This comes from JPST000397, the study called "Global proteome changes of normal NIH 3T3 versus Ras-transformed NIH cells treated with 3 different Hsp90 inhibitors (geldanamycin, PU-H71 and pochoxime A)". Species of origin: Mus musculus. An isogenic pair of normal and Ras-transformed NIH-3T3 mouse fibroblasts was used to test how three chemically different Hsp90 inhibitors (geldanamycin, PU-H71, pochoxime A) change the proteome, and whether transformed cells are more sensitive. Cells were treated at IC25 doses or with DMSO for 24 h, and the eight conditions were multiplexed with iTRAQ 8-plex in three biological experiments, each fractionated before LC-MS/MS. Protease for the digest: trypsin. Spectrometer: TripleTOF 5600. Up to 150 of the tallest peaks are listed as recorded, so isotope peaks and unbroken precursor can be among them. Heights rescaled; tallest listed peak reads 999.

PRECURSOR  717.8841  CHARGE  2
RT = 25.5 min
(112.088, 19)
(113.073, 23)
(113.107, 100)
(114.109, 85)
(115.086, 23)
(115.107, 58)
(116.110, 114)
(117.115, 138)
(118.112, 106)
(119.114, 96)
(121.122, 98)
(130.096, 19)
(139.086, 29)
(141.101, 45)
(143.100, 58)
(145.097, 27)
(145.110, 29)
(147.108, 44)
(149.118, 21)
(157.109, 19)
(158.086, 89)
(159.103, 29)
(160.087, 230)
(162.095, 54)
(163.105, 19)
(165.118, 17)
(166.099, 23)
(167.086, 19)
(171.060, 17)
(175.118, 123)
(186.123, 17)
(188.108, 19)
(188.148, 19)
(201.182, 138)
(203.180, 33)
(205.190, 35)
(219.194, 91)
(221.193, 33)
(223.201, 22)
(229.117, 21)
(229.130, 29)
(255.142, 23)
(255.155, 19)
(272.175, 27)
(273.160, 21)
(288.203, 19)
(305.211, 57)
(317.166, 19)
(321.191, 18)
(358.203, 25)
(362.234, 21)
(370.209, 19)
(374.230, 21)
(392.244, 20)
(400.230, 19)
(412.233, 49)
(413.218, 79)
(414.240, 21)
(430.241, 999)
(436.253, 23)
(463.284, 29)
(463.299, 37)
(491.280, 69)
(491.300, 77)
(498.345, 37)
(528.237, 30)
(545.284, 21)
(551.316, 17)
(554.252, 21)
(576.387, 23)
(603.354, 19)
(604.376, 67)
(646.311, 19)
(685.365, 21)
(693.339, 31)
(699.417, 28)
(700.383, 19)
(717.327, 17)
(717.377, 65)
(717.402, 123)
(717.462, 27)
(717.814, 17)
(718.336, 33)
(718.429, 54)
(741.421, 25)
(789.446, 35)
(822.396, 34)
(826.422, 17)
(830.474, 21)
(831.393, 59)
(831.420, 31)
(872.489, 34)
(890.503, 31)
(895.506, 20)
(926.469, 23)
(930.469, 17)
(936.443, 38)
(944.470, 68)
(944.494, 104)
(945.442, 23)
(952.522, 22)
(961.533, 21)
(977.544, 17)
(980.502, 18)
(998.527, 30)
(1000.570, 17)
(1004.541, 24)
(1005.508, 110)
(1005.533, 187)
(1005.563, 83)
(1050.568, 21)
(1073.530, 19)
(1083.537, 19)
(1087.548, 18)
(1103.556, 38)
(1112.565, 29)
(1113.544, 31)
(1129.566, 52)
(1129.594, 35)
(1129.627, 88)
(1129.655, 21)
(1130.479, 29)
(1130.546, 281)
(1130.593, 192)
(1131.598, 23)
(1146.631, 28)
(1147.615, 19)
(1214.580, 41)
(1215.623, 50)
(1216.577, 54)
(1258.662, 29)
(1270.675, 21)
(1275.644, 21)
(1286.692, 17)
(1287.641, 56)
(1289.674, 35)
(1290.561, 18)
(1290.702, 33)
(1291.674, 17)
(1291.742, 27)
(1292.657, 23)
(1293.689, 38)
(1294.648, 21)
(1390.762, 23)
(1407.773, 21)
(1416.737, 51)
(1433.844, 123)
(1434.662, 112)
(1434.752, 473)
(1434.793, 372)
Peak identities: 112.088 [immonium R-NH3]; 113.107 [reporter]; 114.109 [reporter]; 115.107 [reporter]; 116.110 [reporter]; 117.115 [reporter]; 118.112 [reporter]; 119.114 [reporter]; 121.122 [reporter]; 157.109 [y1-H2O]; 175.118 [y1]; 229.130 [y2-NH3]; 305.211 [tag ion]; 412.233 [y4-H2O]; 413.218 [y4-NH3]; 430.241 [y4]; 463.299 [a1]; 491.300 [b1]; 528.237 [y5-NH3]; 576.387 [a2]; 604.376 [b2]; 646.311 [y6]; 789.446 [b4]; 831.393 [y8]; 872.489 [b5-H2O]; 890.503 [b5]; 926.469 [y9-H2O]; 944.470 [y9]; 1005.533 [b6]
Peptide call: (+304.21)-WINATDPSAR (near certain)
Elemental formula: C56[13C]7H99N18[15N]O19
Monoisotopic mass: 1433.7570 Da
Mass error: -2.3 ppm
Explained intensity: 34%
Bonds covered: 6 of 9
From protein: Asparagine synthetase [glutamine-hydrolyzing] (Asns, Q61024)
Taxon: Mus musculus
Measured neutral mass: 1433.754 Da
Probable second peptide in the scan: (+304.21)-MQEENIIPR, charge 2, m/z 717.39; its peaks: 741.421 [y6]; 822.396 [b4]; 936.443 [b5]; 998.527 [y8]